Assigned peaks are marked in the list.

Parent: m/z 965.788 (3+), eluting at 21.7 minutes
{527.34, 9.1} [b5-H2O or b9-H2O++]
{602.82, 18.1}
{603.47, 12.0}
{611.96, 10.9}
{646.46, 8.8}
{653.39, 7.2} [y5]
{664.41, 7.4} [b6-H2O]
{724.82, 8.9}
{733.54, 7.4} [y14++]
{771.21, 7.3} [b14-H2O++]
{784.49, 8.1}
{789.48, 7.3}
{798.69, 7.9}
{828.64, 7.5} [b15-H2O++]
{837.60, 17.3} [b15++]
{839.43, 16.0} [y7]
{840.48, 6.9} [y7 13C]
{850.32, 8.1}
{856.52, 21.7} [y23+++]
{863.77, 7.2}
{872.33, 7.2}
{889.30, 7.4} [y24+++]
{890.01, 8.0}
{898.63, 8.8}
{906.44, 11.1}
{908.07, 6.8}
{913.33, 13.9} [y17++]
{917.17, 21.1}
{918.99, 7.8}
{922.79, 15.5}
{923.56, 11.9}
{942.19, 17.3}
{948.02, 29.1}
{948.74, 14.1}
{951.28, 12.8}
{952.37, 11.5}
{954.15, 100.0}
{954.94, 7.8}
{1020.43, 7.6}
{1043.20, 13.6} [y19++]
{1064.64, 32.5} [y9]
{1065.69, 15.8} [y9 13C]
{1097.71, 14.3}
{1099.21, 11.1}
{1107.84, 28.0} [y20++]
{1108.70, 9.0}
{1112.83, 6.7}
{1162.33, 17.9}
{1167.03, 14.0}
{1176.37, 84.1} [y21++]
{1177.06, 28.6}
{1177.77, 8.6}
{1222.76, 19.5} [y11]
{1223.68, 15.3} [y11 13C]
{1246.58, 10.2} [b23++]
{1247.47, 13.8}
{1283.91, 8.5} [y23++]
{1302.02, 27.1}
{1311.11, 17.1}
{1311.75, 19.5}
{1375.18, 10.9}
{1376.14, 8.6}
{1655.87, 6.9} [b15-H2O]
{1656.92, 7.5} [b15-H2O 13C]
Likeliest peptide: ETVSKHELFTEEGADGTPKGETFEEK
ID confidence: firm
PTMs: none; Formula: C125H191N31O48; Theoretical neutral mass: 2894.3458 Da; Bond coverage: 12 of 25; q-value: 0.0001; Organism: Trypanosoma brucei; Observed mass: 2894.342 Da

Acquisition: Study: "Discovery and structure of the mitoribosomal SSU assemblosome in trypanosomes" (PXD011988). Sample organism: Trypanosoma brucei brucei TREU927. Reduction (TCEP), alkylation (iodoacetamide), Lys-C and trypsin digestion, Sep-Pak tC18 cleanup; LC-MS/MS on LTQ Orbitrap Elite, 120,000 resolution MS1, ion trap fragmentation. Sample conditions: strain: TREU927; material: affinity-purified mitoribosomal small subunit assembly intermediate. The digest was prepared with trypsin. Acquisition was done on LTQ Orbitrap Elite. Fragment m/z values are accurate only to about 0.5.